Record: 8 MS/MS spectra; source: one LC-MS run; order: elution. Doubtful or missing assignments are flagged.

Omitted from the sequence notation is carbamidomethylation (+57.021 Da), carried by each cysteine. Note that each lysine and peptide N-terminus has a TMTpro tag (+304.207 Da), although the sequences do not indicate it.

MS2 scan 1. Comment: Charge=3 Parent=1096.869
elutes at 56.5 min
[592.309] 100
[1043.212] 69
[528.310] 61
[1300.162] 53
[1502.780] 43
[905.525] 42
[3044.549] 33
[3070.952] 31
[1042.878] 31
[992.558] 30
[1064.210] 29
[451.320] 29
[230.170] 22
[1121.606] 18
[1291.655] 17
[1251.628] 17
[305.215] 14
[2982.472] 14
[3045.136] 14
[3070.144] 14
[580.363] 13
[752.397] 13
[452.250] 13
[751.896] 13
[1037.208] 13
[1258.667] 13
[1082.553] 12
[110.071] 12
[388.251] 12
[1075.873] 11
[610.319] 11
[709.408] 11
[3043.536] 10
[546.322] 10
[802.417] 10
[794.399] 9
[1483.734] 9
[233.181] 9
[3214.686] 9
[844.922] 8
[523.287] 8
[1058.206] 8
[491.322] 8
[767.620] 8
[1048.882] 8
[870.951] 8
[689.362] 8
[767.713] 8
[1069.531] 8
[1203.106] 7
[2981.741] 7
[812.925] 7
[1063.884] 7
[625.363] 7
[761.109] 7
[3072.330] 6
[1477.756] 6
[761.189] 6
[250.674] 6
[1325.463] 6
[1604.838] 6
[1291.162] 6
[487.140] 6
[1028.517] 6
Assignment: M(+15.99)AS(+79.97)PPPSGPPSAAHTPFHQ(+0.98)SPVEEK
Conf.: 90%
Alternative assignments: none found
Protein: Microtubule-associated protein 1A (Map1a, Q9QYR6)
Residues the ladder does not order: P6-G8, P9-A13, P16-F17, P21-V22
Peak labels: 451.32 (y1) | 580.36 (y2) | 709.41 (y3) | 905.53 (y5) | 992.56 (y6) | 1121.61 (y7) | 1258.67 (y8) | 1502.78 (y10) | 751.90 (y10 2+) | 802.42 (y11 2+) | 870.95 (y12 2+) | 1082.55 (y17 2+) | 1203.11 (y20 2+) | 1251.63 (y21 2+) | 1300.16 (y22 2+) | 452.25 (b1) | 523.29 (b2) | 1291.16 (y22-H2O 2+) | 1291.66 (y22-NH3 2+) | 592.31 (b3-H3PO4) | 689.36 (b4-H3PO4) | 794.40 (b14-H3PO4 2+) | 844.92 (b15-H3PO4 2+) | 1064.21 (precursor-H3PO4 3+) | 110.07 (imm H) | 305.22 (whole tag) | 752.40 (y10 2+ isotope)

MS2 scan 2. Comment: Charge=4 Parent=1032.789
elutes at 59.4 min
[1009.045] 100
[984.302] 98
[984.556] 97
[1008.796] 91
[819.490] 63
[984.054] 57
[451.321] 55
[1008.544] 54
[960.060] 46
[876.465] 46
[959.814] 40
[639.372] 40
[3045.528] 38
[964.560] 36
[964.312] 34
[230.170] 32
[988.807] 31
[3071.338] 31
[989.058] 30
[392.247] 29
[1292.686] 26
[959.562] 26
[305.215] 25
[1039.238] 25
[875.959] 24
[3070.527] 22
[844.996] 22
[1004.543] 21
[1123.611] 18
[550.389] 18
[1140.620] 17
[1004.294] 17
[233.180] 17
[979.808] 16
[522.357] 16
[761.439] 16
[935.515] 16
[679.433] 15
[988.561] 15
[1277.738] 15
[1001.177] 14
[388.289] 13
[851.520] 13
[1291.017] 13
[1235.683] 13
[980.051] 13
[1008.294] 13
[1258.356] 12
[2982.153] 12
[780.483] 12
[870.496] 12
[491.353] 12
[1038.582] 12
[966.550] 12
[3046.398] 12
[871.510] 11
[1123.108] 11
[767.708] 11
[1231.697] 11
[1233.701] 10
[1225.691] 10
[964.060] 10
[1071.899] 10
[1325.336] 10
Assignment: KAEGAGTEEEGT(+79.97)PKESEPQAAADATEVK selected as M+1
Conf.: 40%
Alternative assignments: KAEGAGT(+79.97)EEEGTPKESEPQAAADATEVK selected as M+1 (30%); KAEGAGTEEEGT(+79.97)PKESEPQ(+0.98)AAADATEVK (15%); other (15%)
Protein: Brain acid soluble protein 1 (Basp1, Q91XV3)
Peak labels under the best match: 451.32 (y1) | 550.39 (y2) | 679.43 (y3) | 780.48 (y4) | 851.52 (y5) | 966.55 (y6) | 875.96 (b12-H3PO4 2+) | 305.22 (whole tag) | 876.47 (b12-H3PO4 2+ isotope)

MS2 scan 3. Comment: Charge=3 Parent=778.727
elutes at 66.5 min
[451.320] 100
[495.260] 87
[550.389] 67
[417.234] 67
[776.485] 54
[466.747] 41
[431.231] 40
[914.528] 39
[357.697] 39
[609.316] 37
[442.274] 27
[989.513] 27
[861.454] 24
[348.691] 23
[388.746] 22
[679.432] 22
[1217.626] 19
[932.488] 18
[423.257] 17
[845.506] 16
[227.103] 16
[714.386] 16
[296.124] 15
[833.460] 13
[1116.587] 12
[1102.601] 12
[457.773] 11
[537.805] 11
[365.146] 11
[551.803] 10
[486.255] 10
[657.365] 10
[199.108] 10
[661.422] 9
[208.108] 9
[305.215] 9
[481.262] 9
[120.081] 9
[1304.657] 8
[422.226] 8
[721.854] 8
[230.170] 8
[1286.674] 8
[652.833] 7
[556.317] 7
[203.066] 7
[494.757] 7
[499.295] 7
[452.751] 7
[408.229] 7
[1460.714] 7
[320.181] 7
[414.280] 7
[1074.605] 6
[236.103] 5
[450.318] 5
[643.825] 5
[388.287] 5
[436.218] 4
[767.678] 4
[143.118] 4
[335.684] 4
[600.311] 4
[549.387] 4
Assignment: HGGTGFAGIDSSS(+79.97)PEVK
Conf.: 98%
Alternative assignments: none found
Protein: Poly(rC)-binding protein 1 (Pcbp1, P60335)
Specificity: one end was not made by the enzyme
Residues the ladder does not order: S12-S13
Peak labels: 451.32 (y1) | 550.39 (y2) | 679.43 (y3) | 776.49 (y4) | 388.75 (y4 2+) | 442.27 (b1) | 499.30 (b2) | 556.32 (b3) | 657.37 (b4) | 714.39 (b5) | 357.70 (b5 2+) | 861.45 (b6) | 431.23 (b6 2+) | 932.49 (b7) | 466.75 (b7 2+) | 989.51 (b8) | 495.26 (b8 2+) | 1102.60 (b9) | 551.80 (b9 2+) | 1217.63 (b10) | 609.32 (b10 2+) | 1304.66 (b11) | 652.83 (b11 2+) | 661.42 (y3-H2O) | 845.51 (y5-H3PO4) | 423.26 (y5-H3PO4 2+) | 320.18 (b4-H2O 2+) | 348.69 (b5-H2O 2+) | 422.23 (b6-H2O 2+) | 486.26 (b8-H2O 2+) | 600.31 (b10-H2O 2+) | 643.83 (b11-H2O 2+) | 1460.71 (b13-H3PO4) | 414.28 (a1) | 833.46 (a6) | 1074.61 (a9) | 199.11 (internal-PE-CO) | 203.07 (internal-DS) | 227.10 (internal-PE) | 120.08 (imm F) | 305.22 (whole tag)

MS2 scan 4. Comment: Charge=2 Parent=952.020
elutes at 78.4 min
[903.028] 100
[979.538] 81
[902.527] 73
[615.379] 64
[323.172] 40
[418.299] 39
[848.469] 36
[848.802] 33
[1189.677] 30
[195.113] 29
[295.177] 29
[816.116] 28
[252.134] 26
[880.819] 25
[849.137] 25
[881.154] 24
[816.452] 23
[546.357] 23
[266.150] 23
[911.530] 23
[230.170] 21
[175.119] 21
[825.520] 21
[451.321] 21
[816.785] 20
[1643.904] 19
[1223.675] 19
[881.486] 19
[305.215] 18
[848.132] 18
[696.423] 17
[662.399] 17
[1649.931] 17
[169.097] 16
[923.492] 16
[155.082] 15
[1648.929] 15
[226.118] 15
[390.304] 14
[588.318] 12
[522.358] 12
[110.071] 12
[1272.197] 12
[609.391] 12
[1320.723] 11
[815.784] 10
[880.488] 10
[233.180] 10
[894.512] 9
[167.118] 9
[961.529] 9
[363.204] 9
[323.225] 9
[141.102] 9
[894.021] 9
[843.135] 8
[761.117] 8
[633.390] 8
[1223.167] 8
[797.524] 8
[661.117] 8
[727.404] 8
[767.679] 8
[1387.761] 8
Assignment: LQS(+79.97)PLPGESSAK selected as M+1
Conf.: 99%
Alternative assignments: none found
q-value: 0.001
Protein: DNA-binding protein RFX7 (Rfx7, F8VPJ6)
Residues the ladder does not order: P4-L5, P6-E8
Peak labels: 451.32 (y1) | 522.36 (y2) | 609.39 (y3) | 696.42 (y4) | 979.54 (y7) | 1189.68 (y9) | 418.30 (b1) | 546.36 (b2) | 923.49 (b5) | 961.53 (y7-H2O) | 615.38 (b3-H3PO4) | 825.52 (b5-H3PO4) | 390.30 (a1) | 902.53 (precursor-H3PO4 2+) | 305.22 (whole tag) | 903.03 (precursor-H3PO4 2+ isotope)

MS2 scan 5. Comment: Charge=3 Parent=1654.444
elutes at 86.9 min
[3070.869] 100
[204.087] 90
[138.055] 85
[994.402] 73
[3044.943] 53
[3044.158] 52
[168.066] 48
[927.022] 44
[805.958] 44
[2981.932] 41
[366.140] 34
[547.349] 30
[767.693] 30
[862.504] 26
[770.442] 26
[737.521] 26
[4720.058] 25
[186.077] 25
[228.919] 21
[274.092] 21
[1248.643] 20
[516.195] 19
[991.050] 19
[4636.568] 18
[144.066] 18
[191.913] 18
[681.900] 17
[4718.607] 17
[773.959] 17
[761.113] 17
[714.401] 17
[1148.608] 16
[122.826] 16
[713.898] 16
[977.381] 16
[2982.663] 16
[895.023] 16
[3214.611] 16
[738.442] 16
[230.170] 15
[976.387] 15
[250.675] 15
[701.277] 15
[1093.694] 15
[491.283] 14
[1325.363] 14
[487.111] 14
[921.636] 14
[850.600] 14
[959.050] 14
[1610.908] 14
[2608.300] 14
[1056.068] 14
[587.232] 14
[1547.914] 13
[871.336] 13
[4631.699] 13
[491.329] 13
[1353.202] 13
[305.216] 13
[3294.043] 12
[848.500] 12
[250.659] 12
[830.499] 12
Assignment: KLAGDM(+15.99)GELALEGAEGQ(+0.98)AEGS(+79.97)TPDKEASSQPESSDANTSS
Conf.: 55%
Alternative assignments: KLAGDM(+15.99)GELALEGAEGQAEGST(+79.97)PDKEASSQPESSDANTSS selected as M+1 (10%); KLAGDM(+15.99)GELALEGAEGQAEGSTPDKEAS(+79.97)SQPESSDANTSS selected as M+1 (10%); KLAGDM(+15.99)GELALEGAEGQAEGS(+79.97)TPDKEASSQPESSDANTSS selected as M+1 (5%); other (20%)
Protein: cAMP-dependent protein kinase inhibitor gamma (Pkig, O70139)
Peak labels under the best match: 994.40 (y10) | 737.52 (b1) | 850.60 (b2) | 921.64 (b3) | 1093.69 (b5) | 547.35 (b5 2+) | 713.90 (b8 2+) | 770.44 (b9 2+) | 1610.91 (b10) | 805.96 (b10 2+) | 862.50 (b11 2+) | 927.02 (b12 2+) | 991.05 (b14 2+) | 1148.61 (b17 2+) | 1248.64 (b19 2+) | 976.39 (y10-H2O) | 977.38 (y10-NH3) | 516.20 (internal-PESSD) | 587.23 (internal-PESSDA) | 305.22 (whole tag) | 714.40 (b8 2+ isotope)

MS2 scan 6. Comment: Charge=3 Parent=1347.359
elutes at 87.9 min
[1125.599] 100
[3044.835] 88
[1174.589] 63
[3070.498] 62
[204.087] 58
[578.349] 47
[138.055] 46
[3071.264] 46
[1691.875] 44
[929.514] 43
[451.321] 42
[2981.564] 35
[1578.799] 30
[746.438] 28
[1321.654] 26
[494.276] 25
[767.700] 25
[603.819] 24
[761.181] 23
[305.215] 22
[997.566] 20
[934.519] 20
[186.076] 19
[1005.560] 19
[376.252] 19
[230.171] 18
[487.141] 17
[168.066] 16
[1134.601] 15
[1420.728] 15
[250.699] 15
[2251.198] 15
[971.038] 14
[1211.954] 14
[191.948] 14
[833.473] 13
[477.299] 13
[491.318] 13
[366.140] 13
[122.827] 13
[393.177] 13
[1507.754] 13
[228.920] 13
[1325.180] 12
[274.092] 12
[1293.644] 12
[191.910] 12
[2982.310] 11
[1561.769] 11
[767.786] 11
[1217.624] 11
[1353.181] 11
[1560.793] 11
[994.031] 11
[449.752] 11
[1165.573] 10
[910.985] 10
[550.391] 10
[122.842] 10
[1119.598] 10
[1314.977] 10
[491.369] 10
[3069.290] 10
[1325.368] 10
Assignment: ATTPASTANSDVSAIPPDT(+79.97)PSKEDNEGFVK selected as M+1
Conf.: 98%
Alternative assignments: none found
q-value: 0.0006
Protein: C-Jun-amino-terminal kinase-interacting protein 4 (Spag9, Q58A65)
Residues the ladder does not order: P4-A5, S10-D11, P16-T19, P20-D24, N25-F28
Peak labels: 451.32 (y1) | 550.39 (y2) | 997.57 (y6) | 929.51 (y11 2+) | 1174.59 (y15 2+) | 376.25 (b1) | 477.30 (b2) | 578.35 (b3) | 746.44 (b5) | 833.47 (b6) | 934.52 (b7) | 1005.56 (b8) | 1119.60 (b9) | 1321.65 (b11) | 1420.73 (b12) | 1507.75 (b13) | 1578.80 (b14) | 1691.88 (b15) | 971.04 (y12-H3PO4 2+) | 1125.60 (y15-H3PO4 2+) | 1165.57 (y15-H2O 2+) | 1560.79 (b14-H2O) | 1561.77 (b14-NH3) | 305.22 (whole tag)

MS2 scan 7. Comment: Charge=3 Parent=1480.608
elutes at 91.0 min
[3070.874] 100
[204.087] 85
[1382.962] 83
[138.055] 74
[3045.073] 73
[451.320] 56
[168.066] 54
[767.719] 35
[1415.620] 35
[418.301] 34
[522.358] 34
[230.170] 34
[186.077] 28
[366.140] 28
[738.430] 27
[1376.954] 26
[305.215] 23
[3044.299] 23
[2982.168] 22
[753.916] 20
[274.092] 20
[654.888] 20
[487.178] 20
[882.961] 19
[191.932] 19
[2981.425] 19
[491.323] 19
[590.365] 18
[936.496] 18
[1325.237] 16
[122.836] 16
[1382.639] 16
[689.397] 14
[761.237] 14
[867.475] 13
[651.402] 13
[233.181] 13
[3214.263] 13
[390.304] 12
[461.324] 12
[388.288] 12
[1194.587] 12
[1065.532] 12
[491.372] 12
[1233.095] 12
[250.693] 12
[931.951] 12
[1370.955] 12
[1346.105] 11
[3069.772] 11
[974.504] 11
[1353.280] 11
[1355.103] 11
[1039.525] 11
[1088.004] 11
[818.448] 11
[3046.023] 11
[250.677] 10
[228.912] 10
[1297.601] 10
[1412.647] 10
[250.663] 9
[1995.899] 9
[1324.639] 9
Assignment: IAKEEES(+79.97)EEES(+79.97)NEEEEEDDEEES(+79.97)ESEAK
Conf.: 98%
Alternative assignments: none found
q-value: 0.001
Protein: SWI/SNF-related matrix-associated actin-dependent regulator of chromatin subfamily A member 2 (Smarca2, Q6DIC0)
Residues the ladder does not order: A2-K3, S7-E10, S11-S23
Peak labels: 451.32 (y1) | 522.36 (y2) | 651.40 (y3) | 738.43 (y4) | 867.48 (y5) | 418.30 (b1) | 461.32 (b3 2+) | 590.37 (b5 2+) | 654.89 (b6 2+) | 931.95 (b10 2+) | 936.50 (y6-H3PO4) | 1065.53 (y7-H3PO4) | 1194.59 (y8-H3PO4) | 689.40 (b7-H3PO4 2+) | 753.92 (b8-H3PO4 2+) | 818.45 (b9-H3PO4 2+) | 882.96 (b10-H3PO4 2+) | 1088.00 (b13-H3PO4 2+) | 390.30 (a1) | 305.22 (whole tag)

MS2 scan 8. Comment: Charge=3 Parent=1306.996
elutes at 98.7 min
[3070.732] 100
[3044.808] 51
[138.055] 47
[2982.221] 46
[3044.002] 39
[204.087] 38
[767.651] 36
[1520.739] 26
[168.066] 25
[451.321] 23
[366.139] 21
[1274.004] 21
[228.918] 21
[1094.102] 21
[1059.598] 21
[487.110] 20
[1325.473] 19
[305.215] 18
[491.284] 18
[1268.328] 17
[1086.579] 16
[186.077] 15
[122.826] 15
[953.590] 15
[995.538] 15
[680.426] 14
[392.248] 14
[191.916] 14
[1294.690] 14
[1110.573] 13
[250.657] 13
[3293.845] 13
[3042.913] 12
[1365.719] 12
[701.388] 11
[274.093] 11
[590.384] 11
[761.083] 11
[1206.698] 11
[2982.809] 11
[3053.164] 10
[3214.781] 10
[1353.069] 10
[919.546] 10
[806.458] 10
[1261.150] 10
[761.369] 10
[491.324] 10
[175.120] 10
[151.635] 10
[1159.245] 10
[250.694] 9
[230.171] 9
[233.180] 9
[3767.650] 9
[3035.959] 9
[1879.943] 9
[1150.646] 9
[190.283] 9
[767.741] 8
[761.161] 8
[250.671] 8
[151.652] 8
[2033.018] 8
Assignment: SVVESIAS(+79.97)PAAPN(+0.98)KEDIPPSAENANSTTLYR selected as M+1
Conf.: 50%
Alternative assignments: SVVESIAS(+79.97)PAAPNKEDIPPSAENANSTTLYR selected as M+2 (40%)
A deamidated peptide is hard to tell from a heavier isotope of the unmodified one.
Protein: Serine/threonine-protein kinase PAK 3 (Pak3, Q61036)
Peak labels under the best match: 175.12 (y1) | 1520.74 (y14) | 392.25 (b1) | 590.38 (b3) | 806.46 (b5) | 919.55 (b6) | 1059.60 (b8-H3PO4) | 1094.10 (b16-H3PO4 2+) | 1150.65 (b17-H3PO4 2+) | 1274.00 (precursor-H3PO4 3+) | 305.22 (whole tag)

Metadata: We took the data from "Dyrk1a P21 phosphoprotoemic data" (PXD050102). The analysed material came from Mus musculus. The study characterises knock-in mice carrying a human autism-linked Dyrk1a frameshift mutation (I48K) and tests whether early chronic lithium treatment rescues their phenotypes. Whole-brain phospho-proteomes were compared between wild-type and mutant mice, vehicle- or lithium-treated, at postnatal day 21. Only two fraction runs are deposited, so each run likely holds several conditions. Peptides were produced with trypsin as the protease. Acquisition details: instrument Orbitrap Fusion, fragmentation HCD.